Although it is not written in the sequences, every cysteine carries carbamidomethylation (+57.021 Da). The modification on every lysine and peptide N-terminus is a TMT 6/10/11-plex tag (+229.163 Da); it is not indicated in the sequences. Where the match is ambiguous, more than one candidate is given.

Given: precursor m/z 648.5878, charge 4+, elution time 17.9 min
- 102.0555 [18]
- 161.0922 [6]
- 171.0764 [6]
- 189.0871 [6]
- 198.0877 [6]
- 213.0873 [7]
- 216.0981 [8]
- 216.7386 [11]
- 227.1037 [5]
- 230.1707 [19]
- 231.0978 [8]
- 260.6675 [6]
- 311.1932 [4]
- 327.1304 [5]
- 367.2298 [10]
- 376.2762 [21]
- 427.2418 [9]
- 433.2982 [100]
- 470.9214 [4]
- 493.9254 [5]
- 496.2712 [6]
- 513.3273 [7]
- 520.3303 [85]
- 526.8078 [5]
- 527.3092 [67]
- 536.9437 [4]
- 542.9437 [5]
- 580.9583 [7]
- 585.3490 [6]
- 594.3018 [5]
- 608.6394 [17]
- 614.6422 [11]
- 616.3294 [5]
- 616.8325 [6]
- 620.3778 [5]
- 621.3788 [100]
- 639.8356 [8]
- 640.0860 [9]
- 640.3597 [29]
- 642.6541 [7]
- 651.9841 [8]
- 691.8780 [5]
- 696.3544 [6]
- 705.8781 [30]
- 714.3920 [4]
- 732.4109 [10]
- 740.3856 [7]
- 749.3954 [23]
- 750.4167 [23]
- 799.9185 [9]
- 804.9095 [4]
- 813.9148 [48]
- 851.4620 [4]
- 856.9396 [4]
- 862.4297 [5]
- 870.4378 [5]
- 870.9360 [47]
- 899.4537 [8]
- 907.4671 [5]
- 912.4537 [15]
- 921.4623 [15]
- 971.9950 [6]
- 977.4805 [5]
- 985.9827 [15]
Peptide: HEAEKPEMSENTETSGK (99%)
Molecular formula: C100[13C]12H182N25[15N]3O39S; Calculated mass: 2590.3153 Da; Precursor error: +2.6 ppm; Explained intensity: 83%; Backbone bonds with an ion: 14 of 16; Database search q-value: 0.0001; Protein match: LIM domain and actin-binding protein 1 (Lima1, F1LR10); Protein's organism: Rattus norvegicus; Measured neutral mass: 2590.322 Da
Labelled peaks: 102.0555 is Imm-E; 161.0922 is internal TS-CO; 171.0764 is internal TS-H2O; 189.0871 is internal TS; 198.0877 is internal NT-H2O; 213.0873 is internal TE-H2O; 216.0981 is internal NT; 227.1037 is internal PE; 230.1707 is whole tag; 231.0978 is internal TE; 260.6675 is y3++; 311.1932 is y4++; 367.2298 is b1; 376.2762 is y1; 427.2418 is b7+++; 433.2982 is y2; 470.9214 is b8+++; 496.2712 is b2; 520.3303 is y3; 527.3092 is b5++; 542.9437 is b10+++; 580.9583 is b11+++; 614.6422 is b12+++; 621.3788 is y4; 640.3597 is b7++; 696.3544 is b4; 705.8781 is b8++; 732.4109 is y5-H2O; 740.3856 is b9-H2O++; 749.3954 is b9++; 750.4167 is y5; 804.9095 is b10-H2O++; 813.9148 is b10++; 851.4620 is y6; 862.4297 is b11-NH3++; 870.9360 is b11++; 912.4537 is b12-H2O++; 921.4623 is b12++; 985.9827 is b13++

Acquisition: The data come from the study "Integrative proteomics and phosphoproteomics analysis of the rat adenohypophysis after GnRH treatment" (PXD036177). Organism(s): Rattus norvegicus. Recorded for this sample: material: adenohypophysis; multiplexed conditions: negative control and GnRH (gonadorelin) treated. The protein sample was treated with trypsin for digestion. The mass spectrometer used was Q Exactive HF, with HCD as the fragmentation method.